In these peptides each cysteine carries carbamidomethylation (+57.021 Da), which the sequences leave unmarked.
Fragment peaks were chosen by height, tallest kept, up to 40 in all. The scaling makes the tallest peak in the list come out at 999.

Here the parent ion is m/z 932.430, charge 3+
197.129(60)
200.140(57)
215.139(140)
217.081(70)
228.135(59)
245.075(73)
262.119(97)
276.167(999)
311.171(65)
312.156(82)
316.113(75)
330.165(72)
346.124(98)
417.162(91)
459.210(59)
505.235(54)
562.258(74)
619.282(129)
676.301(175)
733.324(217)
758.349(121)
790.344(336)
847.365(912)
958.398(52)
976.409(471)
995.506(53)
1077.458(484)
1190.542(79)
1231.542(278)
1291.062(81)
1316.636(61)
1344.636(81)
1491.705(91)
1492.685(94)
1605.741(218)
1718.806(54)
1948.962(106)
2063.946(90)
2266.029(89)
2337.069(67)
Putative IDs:
- ITDEASDDLRDIFNLTEGGGGGGGGDTR (99%)
Calculated mass: 2794.2642 Da
Explained intensity: 94%
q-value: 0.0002
Precursor neutral mass: 2794.268 Da
What each peak is:
m/z 276.167: y2
m/z 505.235: y5
m/z 562.258: y6
m/z 619.282: y7
m/z 676.301: y8
m/z 733.324: y9
m/z 790.344: y10
m/z 847.365: y11
m/z 976.409: y12
m/z 1077.458: y13
m/z 1190.542: y14
m/z 1948.962: y20
m/z 2266.029: y23
m/z 2337.069: y24
m/z 1291.062: y26^2+
m/z 215.139: b2
m/z 330.165: b3
m/z 459.210: b4
m/z 1231.542: b11
m/z 1344.636: b12
m/z 1491.705: b13
m/z 1605.741: b14
m/z 1718.806: b15
m/z 958.398: y12-H2O
m/z 197.129: b2-H2O
m/z 312.156: b3-H2O
m/z 1316.636: a12
m/z 200.140: internal NL-CO
m/z 217.081: internal TD
m/z 228.135: internal NL
m/z 245.075: internal DE
m/z 262.119: internal FN
m/z 316.113: internal DEA
m/z 346.124: internal TDE
m/z 417.162: internal TDEA

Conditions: Organism of origin: Verticillium dahliae JR2. The sample: strain: JR2; material: mycelium; medium: potato dextrose medium; time: 5 days growth; extract: GFP-Trap pull-down eluate. The protease here was trypsin. Acquired on Q Exactive HF. Fragment m/z values are singly charged equivalents where a charge could be assigned, and as recorded otherwise.